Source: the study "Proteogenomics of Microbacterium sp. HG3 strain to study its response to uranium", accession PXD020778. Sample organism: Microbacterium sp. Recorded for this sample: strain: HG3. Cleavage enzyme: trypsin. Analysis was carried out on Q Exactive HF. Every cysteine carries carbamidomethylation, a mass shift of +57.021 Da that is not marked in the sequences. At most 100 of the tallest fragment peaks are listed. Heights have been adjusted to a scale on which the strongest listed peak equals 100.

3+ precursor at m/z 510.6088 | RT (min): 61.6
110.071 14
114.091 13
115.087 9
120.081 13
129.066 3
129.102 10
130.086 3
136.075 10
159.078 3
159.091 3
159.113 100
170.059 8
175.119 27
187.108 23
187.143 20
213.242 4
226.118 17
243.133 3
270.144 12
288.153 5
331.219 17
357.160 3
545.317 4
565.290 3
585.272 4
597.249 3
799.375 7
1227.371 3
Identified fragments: 175.119 = y_1 | 331.219 = y_2 | 545.317 = y_4 | 565.290 = y_9²⁺ | 187.108 = b_2 | 288.153 = b_3 | 270.144 = b_3-H2O | 159.113 = a_2 | 226.118 = internal PQ | 357.160 = internal PQM | 585.272 = internal PQMLD
Possible identities:
1. SVTLPQMLDVDRR (almost certain)
Elemental formula: C64H112N20O21S | Share of listed intensity explained: 63% | Cleavages seen: 6 of 12 | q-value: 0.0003